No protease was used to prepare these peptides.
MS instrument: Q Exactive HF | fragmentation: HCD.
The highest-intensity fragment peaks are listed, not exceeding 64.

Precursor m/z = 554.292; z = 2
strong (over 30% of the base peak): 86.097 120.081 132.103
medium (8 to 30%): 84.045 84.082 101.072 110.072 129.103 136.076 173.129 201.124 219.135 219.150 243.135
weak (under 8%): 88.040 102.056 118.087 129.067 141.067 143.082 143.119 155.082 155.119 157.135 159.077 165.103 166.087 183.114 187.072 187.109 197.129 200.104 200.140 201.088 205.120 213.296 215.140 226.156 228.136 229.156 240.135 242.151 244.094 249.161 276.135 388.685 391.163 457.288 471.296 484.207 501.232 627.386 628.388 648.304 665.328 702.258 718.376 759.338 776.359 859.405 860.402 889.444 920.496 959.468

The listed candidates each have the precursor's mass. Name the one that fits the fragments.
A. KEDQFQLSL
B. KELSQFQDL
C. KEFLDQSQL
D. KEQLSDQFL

KEDQFQLSL, candidate A.

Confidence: confident
What each peak is: 84.045: Imm-E-H2O | 84.082: Imm-K-NH3 | 86.097: Imm-L/I | 88.040: Imm-D | 101.072: Imm-Q | 102.056: Imm-E | 120.081: Imm-F | 132.103: y1 | 201.124: y2-H2O | 219.135: y2 | 240.135: b2-H2O | 242.151: int QL | 244.094: int DQ | 276.135: int QF | 388.685: b6++ | 391.163: int DQF | 484.207: b4-NH3 | 501.232: b4 | 648.304: b5 | 718.376: y6-NH3 | 759.338: b6-NH3 | 776.359: b6 | 889.444: b7